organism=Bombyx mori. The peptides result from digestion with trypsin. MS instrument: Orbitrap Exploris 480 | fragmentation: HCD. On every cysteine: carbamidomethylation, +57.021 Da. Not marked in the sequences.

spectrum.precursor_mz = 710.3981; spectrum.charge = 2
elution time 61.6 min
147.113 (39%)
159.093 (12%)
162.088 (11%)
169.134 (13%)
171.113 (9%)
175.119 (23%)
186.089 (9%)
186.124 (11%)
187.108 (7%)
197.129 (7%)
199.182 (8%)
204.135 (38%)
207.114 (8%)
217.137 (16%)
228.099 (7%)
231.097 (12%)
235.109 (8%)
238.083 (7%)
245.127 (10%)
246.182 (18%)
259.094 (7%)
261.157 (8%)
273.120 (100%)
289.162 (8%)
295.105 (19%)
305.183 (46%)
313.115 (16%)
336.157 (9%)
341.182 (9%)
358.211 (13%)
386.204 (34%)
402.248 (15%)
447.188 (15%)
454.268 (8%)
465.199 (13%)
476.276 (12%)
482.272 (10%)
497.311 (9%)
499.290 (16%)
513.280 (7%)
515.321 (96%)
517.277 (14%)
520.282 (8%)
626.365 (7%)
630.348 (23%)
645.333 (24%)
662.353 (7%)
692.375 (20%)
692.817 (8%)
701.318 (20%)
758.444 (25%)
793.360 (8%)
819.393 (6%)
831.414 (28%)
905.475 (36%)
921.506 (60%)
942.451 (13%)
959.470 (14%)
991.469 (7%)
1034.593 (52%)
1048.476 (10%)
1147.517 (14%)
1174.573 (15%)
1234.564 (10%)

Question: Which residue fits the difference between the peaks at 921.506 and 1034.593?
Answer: Peak-to-peak difference 113.087; matches leucine or isoleucine (L/I), residue mass 113.084.

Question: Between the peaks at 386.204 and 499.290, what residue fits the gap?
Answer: The spacing of 113.086 matches leucine or isoleucine (L/I), whose residue mass is 113.084.

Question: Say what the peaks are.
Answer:
y1: 147.113
int. GQ: 186.089
y2-H2O: 186.124
y2-NH3: 187.108
y2: 204.135
a3: 245.127
b3: 273.120
y3: 305.183
int. KDP: 341.182
a4: 358.211
b4: 386.204
int. KDPL: 454.268
y5-H2O: 497.311
b5: 499.290
y5: 515.321
int. LYKD: 520.282
y6: 630.348
b6-NH3: 645.333
b6: 662.353
y7: 758.444
b8: 905.475
y8: 921.506
y9: 1034.593

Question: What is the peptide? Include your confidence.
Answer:
1. SGQILYKDPLTGK [99%]

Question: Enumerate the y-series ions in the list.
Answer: y1, y2, y3, y5, y6, y7, y8 and y9.

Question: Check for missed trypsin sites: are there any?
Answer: Yes, 1: after K7.